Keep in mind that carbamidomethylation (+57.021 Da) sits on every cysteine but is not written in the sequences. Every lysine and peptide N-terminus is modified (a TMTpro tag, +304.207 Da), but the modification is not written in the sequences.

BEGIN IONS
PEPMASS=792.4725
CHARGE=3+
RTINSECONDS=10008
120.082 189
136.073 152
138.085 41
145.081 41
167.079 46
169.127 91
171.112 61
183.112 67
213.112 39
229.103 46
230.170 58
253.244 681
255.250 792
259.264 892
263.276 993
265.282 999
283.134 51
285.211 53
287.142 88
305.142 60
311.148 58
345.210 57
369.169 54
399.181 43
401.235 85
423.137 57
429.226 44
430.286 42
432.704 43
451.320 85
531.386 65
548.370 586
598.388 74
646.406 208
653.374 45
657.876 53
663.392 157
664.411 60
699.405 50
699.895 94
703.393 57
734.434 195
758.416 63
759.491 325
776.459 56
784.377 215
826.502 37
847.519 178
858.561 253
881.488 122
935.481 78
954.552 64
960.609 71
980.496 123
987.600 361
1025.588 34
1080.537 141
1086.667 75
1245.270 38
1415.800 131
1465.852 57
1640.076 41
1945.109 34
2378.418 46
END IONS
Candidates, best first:
1. LLDLVEVNNTIIADPK, 99%
Formula: C95[13C]14H185N21[15N]4O32
Calculated mass: 2374.3969 Da
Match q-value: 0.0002
Neutral mass: 2374.396 Da
Peak assignments:
  451.320 y1 +K
  548.370 y2 +P
  663.392 y3 +D
  734.434 y4 +A
  847.519 y5 +I
  960.609 y6 +I
  653.374 y15 3+
  531.386 b2 +LL
  646.406 b3 +D
  759.491 b4 +L
  858.561 b5 +V
  987.600 b6 +E
  1086.667 b7 +V
  1415.800 b10 +NNT

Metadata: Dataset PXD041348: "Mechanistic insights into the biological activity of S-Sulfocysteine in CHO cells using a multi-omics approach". Species of origin: Cricetulus griseus. Recorded for this sample: run type: fraction series; strain: CHO-K1 GS; material: cells; extract: tryptic peptides, high pH reversed-phase fraction; fraction: fraction 3. The protein sample was treated with trypsin for digestion. Run on timsTOF Pro.